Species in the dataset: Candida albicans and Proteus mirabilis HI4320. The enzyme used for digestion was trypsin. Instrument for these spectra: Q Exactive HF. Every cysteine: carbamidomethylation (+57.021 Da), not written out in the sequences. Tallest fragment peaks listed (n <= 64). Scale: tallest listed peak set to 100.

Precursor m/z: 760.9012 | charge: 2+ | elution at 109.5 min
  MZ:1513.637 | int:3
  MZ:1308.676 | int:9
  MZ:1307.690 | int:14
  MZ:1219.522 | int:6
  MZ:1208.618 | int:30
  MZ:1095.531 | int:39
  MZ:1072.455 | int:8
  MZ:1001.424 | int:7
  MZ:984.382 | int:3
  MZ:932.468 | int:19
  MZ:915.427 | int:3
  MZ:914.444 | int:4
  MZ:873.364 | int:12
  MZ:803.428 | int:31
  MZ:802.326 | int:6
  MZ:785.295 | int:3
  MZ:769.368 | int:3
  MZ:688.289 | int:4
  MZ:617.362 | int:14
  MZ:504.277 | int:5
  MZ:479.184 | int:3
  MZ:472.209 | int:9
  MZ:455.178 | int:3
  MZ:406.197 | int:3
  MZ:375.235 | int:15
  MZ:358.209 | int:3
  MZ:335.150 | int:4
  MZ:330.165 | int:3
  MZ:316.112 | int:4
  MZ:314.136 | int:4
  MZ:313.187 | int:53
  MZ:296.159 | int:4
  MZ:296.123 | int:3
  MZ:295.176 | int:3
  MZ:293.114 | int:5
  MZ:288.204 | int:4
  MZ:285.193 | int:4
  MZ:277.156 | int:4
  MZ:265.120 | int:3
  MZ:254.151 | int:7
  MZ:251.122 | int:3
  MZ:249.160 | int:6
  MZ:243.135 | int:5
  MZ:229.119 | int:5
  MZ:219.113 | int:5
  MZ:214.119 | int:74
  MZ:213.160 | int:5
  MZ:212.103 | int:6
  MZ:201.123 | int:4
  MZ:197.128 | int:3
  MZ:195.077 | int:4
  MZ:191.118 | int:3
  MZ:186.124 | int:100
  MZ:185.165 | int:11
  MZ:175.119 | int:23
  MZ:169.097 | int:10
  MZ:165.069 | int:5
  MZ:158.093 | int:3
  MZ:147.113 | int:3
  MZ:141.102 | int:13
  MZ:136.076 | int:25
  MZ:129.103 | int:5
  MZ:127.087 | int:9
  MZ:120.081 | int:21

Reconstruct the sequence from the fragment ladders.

The precursor is at m/z 760.9012, its charge is 2+, and its neutral mass is 1519.788 Da.

y series, C-terminal residue first, counted from water plus a proton (19.018):
y1 175.119: +156.101 = R
y2 288.204: +113.085 = L/I
y3 375.235: +87.031 = S
y4 504.277: +129.042 = E
y5 617.362: +113.085 = L/I
y ion 803.428: +186.066 = a gap (could be W, or A + D, or E + G, in either order)
y ion 932.468: +129.040 = E
y ion 1095.531: +163.063 = Y
y ion 1208.618: +113.087 = L/I
y ion 1307.690: +99.072 = V
From the last y ion up to MH+: 213.11 = a gap (could be G + R, or N + V, in either order)

Stepping through the b ions from the N-terminus, beginning from a proton (1.007):
b2 214.119: +213.112 = a gap (could be G + R, or N + V, in either order)
b3 313.187: +99.068 = V

These steps get as far as [gap 213.112]VLYE[gap 186.066]LESLR, leaving the gaps open. Read L as L or I.

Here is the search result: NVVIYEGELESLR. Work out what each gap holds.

NV weighs 213.111, for the gap of 213.112.
GE weighs 186.064, for the gap of 186.066.
Whole peptide: calculated 1519.788 Da, measured 1519.788.

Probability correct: 99%
Ions assigned: 136.08 -> imm. Y, 158.09 -> y1-NH3, 175.12 -> y1, 185.17 -> internal-VI-CO, 186.12 -> a2, 201.12 -> internal-SL, 213.16 -> internal-VI, 214.12 -> b2, 243.14 -> internal-EL, 249.16 -> internal-IY-CO, 265.12 -> internal-YE-CO, 277.16 -> internal-IY, 285.19 -> a3, 288.20 -> y2, 293.11 -> internal-YE, 295.18 -> b3-H2O, 296.16 -> b3-NH3, 313.19 -> b3, 316.11 -> internal-EGE, 330.17 -> internal-LES, 358.21 -> y3-NH3, 375.24 -> y3, 406.20 -> internal-IYE, 504.28 -> y4, 617.36 -> y5, 803.43 -> y7, 932.47 -> y8, 1095.53 -> y9, 1208.62 -> y10, 1307.69 -> y11